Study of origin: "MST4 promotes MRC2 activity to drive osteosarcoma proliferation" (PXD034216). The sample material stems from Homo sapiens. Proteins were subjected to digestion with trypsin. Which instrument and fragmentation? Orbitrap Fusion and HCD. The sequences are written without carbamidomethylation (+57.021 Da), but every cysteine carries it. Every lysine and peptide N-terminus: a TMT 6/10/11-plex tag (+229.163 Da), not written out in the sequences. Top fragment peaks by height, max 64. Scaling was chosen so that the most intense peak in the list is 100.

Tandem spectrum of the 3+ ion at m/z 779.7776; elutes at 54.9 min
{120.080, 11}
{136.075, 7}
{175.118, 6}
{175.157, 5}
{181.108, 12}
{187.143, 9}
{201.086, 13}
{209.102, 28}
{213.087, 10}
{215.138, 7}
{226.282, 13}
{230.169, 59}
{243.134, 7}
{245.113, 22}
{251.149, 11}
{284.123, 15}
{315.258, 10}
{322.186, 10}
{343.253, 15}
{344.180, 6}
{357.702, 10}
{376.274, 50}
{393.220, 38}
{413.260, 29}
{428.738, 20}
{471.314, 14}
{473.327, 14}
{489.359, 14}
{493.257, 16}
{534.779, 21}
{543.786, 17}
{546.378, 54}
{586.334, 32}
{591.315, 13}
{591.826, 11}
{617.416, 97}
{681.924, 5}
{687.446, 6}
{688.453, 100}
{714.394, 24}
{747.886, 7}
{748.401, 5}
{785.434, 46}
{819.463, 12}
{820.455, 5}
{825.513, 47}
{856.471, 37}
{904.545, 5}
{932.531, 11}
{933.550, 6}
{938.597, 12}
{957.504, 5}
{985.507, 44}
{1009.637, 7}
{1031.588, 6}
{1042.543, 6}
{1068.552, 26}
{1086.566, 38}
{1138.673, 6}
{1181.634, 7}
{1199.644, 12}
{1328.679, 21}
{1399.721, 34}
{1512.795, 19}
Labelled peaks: 376.274 is y1, 489.359 is y2, 546.378 is y3, 617.416 is y4, 688.453 is y5, 825.513 is y6, 413.260 is y6^2, 938.597 is y7, 1009.637 is y8, 1138.673 is y9, 343.253 is b1, 471.314 is b2, 586.334 is b3, 714.394 is b4, 785.434 is b5, 856.471 is b6, 985.507 is b7, 1086.566 is b8, 1199.644 is b9, 1328.679 is b10, 1399.721 is b11, 1512.795 is b12, 1068.552 is b8-H2O, 1181.634 is b9-H2O, 315.258 is a1, 181.108 is int(HA-CO), 187.143 is int(TI-CO), 201.086 is int(AE), 209.102 is int(HA), 215.138 is int(TI), 243.134 is int(IE), 251.149 is int(LH), 322.186 is int(ALH), 344.180 is int(ETI), 393.220 is int(ALHA), 230.169 is intact tag
Top candidate: LQDQAAETIEALHAAGLK
Conf.: high, 99%
Modified residues: only the fixed ones
Formula: C97[13C]8H175N25[15N]2O32
Theoretical neutral mass: 2336.3106 Da
Mass error: +0.2 ppm
Share of listed intensity explained: 78%
Cleavages seen: 17 of 17
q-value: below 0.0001
Species: Homo sapiens
Order not fixed by the main ion series: none